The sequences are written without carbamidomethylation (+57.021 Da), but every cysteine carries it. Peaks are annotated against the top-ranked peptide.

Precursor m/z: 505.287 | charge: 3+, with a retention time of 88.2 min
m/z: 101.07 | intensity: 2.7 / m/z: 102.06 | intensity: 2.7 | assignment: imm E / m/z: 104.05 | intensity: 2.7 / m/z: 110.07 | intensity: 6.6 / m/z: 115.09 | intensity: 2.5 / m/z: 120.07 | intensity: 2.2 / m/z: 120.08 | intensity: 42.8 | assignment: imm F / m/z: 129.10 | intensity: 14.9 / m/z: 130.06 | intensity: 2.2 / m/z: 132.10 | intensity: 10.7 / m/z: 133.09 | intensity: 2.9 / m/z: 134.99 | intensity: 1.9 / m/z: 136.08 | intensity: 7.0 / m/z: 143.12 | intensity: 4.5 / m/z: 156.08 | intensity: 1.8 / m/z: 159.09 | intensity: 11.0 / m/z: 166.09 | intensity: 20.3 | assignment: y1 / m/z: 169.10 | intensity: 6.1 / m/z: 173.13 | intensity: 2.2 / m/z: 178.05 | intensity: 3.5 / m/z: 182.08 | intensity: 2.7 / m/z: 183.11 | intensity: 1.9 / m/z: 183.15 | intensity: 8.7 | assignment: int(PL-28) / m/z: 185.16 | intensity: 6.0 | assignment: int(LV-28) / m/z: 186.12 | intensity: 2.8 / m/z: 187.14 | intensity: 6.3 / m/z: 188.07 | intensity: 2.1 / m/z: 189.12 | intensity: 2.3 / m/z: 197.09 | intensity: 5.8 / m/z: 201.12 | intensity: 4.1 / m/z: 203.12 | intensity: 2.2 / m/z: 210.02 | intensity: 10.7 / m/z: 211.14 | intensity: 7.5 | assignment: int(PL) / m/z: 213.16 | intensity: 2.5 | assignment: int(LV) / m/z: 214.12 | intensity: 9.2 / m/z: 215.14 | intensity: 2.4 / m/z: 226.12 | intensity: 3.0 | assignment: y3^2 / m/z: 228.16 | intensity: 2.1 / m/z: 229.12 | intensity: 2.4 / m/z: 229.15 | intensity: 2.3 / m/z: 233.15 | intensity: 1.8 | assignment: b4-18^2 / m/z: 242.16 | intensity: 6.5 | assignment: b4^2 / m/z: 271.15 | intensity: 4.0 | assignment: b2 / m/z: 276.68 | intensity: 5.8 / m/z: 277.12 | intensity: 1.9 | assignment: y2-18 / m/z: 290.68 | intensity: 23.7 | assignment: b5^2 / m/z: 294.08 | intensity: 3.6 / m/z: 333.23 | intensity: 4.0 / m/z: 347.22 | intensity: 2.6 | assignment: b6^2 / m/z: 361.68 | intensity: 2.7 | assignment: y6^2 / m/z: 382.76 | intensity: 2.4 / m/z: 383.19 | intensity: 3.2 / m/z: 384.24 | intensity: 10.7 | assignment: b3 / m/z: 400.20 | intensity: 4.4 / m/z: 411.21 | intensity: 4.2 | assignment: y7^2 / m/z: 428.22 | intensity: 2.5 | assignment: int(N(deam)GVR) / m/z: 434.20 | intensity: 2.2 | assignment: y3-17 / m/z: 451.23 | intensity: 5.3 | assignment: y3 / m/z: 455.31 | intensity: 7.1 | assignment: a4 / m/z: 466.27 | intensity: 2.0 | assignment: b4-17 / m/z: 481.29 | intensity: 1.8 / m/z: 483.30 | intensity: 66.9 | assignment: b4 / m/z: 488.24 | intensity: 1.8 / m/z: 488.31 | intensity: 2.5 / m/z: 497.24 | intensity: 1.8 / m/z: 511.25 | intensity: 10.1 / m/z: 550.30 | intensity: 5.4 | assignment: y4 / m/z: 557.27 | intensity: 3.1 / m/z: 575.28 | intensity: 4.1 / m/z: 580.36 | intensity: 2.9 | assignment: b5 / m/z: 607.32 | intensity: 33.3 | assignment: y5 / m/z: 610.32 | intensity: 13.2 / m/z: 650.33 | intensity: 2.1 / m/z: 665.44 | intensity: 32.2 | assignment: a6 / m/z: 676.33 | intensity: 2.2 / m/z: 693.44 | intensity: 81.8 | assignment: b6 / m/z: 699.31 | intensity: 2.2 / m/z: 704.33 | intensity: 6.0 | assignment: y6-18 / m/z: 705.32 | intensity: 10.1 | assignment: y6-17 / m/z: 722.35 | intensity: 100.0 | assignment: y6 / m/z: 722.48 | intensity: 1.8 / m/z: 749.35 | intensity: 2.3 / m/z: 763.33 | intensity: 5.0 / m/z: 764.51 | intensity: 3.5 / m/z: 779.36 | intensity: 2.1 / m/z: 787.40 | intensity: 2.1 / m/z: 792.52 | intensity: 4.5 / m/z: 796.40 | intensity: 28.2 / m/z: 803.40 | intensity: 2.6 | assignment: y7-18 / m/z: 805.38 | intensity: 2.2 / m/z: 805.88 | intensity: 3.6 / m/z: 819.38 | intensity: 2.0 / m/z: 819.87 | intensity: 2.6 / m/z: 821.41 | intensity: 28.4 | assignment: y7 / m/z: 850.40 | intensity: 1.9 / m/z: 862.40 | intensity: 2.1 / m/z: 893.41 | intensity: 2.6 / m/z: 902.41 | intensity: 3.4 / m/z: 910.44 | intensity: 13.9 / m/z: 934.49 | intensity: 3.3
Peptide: NRLVPLVN(deam)GVREF
Posterior probability: 99%
Mods: deamidation on N8 | Calculated mass: 1512.8413 Da | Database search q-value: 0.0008 | Protein: Monofunctional C1-tetrahydrofolate synthase, mitochondrial (MTHFD1L, Q6UB35) | Position in protein: 520-532 | Protein's organism: Homo sapiens | Precursor neutral mass: 1512.839 Da

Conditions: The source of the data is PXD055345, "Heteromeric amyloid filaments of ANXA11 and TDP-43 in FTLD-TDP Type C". The sample was taken from Homo sapiens. The sample: material: prefrontal cortex, sarkosyl-insoluble filament extract; clinical group: FTLD-TDP type C; extract: sarkosyl-insoluble, chymotrypsin digest; fraction: 4. Enzyme: chymotrypsin. Spectra were recorded on Q Exactive Plus using HCD fragmentation.